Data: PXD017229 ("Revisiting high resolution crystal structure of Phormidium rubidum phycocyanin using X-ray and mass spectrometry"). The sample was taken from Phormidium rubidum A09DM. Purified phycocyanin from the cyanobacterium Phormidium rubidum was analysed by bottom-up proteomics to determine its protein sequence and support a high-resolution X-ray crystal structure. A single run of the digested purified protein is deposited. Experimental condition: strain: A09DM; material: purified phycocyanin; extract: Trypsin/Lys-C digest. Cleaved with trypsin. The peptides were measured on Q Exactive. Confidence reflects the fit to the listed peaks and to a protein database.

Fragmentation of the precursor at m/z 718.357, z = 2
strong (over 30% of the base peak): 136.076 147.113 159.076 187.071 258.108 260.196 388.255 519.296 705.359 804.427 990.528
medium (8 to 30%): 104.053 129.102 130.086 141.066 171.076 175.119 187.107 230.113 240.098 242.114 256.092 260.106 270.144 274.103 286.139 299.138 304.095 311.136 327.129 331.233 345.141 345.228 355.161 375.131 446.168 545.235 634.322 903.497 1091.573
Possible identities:
  ADASTSVVADMGALK: very strong, 99%
Mods: none | Formula: C59H102N16O23S | Monoisotopic mass: 1434.7024 Da | Explained intensity: 78% | Bond coverage: 13 of 14 | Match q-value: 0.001 | Protein match: Phycoerythrin Beta subunit (cpeB, A0A0E4G455) | Measured neutral mass: 1434.699 Da | Termini: one end was not made by the enzyme | Order not shown by the fragments: A1-D2
Ion assignments: 187.071 b2; 804.427 y8; 519.296 y5; 705.359 y7; 258.108 b3; 159.076 a2; 388.255 y4; 990.528 y10; 260.196 y2; 147.113 y1; 634.322 y6; 375.131 internal ADMG; 903.497 y9; 260.106 internal MGA; 256.092 internal DAS-H2O; 327.129 b4-H2O; 129.102 y1-H2O; 286.139 internal VAD; 240.098 b3-H2O; 1091.573 y11; 187.107 internal SV; 331.233 y3; 274.103 internal DAS; 304.095 internal DMG; 104.053 imm(M); 230.113 a3; 345.141 b4; 130.086 y1-NH3